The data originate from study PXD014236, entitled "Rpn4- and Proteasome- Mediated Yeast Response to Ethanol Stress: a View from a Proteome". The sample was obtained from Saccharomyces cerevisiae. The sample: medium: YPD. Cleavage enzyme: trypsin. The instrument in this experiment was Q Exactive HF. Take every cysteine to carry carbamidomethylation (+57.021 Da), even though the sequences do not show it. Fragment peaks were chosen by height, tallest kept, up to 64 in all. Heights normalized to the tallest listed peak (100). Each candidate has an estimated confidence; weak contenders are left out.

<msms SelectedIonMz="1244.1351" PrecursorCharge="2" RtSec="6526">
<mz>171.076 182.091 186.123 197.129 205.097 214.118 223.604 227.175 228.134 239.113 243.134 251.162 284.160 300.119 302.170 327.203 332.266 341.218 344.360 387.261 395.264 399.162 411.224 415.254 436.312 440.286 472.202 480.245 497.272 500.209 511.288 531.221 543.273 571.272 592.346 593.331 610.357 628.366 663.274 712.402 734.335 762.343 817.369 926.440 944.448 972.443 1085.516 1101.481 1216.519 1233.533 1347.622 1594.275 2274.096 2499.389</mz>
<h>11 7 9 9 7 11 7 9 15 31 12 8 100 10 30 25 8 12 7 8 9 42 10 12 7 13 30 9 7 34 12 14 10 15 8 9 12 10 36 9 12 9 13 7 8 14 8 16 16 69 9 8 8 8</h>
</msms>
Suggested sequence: STLINVLTGELLPTSGEVYTHEN
Probability correct: 0.90
Other contenders: none in contention
Molecular formula: C109H175N27O39 | Calculated monoisotopic mass: 2486.2540 Da | Precursor mass error: +0.6 ppm | Neutral mass: 2486.256 Da | Termini: one end was not made by the enzyme | Order not fixed by the main ion series: S1-L3, N5-V6, L7-L12, P13-E17, H21-N23
Fragment annotation:
284.160 b3-H2O
1233.533 y11
399.162 y3
663.274 y5
500.209 y4
239.113 int TH
302.170 b3
472.202 int PTSGE
327.203 int INV
1216.519 y11-NH3
571.272 int PTSGEV
228.134 int IN
531.221 int YTHE
440.286 int LINV
610.357 b6-H2O
511.288 b5-H2O
243.134 int EL
341.218 int LIN
415.254 b4
171.076 b2-H2O
214.118 int NV
628.366 b6
227.175 int LI
762.343 y6
186.123 int NV-CO
387.261 a4